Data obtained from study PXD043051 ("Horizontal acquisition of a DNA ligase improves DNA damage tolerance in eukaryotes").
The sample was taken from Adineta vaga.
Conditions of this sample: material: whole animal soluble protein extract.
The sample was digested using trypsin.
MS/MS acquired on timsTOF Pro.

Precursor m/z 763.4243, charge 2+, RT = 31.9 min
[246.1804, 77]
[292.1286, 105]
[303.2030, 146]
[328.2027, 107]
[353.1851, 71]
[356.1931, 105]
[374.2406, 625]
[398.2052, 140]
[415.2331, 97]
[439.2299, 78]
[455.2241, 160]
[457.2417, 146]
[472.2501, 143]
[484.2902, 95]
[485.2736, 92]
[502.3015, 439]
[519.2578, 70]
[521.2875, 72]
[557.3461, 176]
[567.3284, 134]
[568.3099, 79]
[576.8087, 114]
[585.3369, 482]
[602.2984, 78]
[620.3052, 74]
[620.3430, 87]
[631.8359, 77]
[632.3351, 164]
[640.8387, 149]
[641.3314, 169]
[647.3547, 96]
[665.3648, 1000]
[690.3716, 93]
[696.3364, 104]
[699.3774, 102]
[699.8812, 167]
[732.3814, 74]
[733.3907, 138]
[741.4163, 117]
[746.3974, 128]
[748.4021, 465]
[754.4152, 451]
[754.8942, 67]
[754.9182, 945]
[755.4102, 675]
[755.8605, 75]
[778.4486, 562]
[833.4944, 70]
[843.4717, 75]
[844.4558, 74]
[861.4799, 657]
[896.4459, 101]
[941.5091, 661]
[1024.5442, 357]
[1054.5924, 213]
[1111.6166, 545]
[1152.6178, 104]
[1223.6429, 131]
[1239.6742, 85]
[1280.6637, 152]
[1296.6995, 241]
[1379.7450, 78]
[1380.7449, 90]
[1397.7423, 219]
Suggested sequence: KTGQGLYIYQAGVK
Conf.: 0.99
Formula: C70H112N18O20; Monoisotopic mass: 1524.8300 Da; Precursor error: +2.6 ppm
Annotated peaks:
246.18: y2
292.13: int. YQ
303.20: y3
356.19: int. GQGL
374.24: y4
398.21: b4-NH3
415.23: b4
455.22: b5-NH3
472.25: b5
485.27: y5-NH3
502.30: y5
557.35: a6
567.33: b6-H2O
568.31: b6-NH3
576.81: b10++
585.34: b6
620.34: y11++
631.84: b12-H2O++
640.84: b12++
665.36: y6
690.37: b13++
699.38: y13++
699.88: y13++ isotope
748.40: b7
754.42: parent-H2O++
754.92: parent-NH3++
778.45: y7
833.49: a8
843.47: b8-H2O
844.46: b8-NH3
861.48: b8
941.51: y8
1024.54: b9
1054.59: y9
1111.62: y10
1152.62: b10
1223.64: b11
1239.67: y11
1280.66: b12
1296.70: y12
1379.75: b13
1380.74: b13 isotope
1397.74: y13